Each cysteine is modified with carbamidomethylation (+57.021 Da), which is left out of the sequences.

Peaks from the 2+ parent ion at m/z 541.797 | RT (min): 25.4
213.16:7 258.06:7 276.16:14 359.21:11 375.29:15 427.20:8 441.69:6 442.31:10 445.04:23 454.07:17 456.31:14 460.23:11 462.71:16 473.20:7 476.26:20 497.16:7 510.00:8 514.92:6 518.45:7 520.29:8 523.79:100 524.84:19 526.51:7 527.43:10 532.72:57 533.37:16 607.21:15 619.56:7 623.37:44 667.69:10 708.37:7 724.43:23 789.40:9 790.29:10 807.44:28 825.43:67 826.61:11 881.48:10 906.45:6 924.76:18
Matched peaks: y2 +TR at 276.16, y3 +V at 375.29, y4 +T at 476.26, y5 +F at 623.37, y6 +T at 724.43, y7 +T at 825.43, y8 2+ +V at 462.71, b3 +SAV at 258.06, b4 +T at 359.21, b5 +T at 460.23, b6 +F at 607.21, b7 +T at 708.37, b8 +V at 807.44, y8-H2O at 906.45, b5-H2O at 442.31, b8-H2O at 789.40, parent-H2O 2+ at 532.72, y7 M+1 at 826.61
Peptide: SAVTTFTVTR
Probability: 99%
PTMs: none | Chemical formula: C47H79N13O16 | Calculated mass: 1081.5768 Da | Matched intensity: 53% | Protein match: EF-hand domain-containing protein (Tb11.02.0170, Q386Q3) | Residues: 114-123 | Observed mass: 1081.579 Da | Residues the ladder does not order: S1-A2, T9-R10

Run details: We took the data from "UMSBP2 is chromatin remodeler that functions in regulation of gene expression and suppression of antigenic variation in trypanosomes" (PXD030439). Organism of origin: Trypanosoma brucei. Sample conditions: material: cell lysate; treatment: affinity pull-down with TbUMSBP2 bait; extract: high-salt eluate, SDS-PAGE gel band, tryptic digest. The peptides come from proteins digested with trypsin. Fragmentation by CID; spectra measured on LTQ Orbitrap. MS2 resolution: low (0.5 m/z tolerance).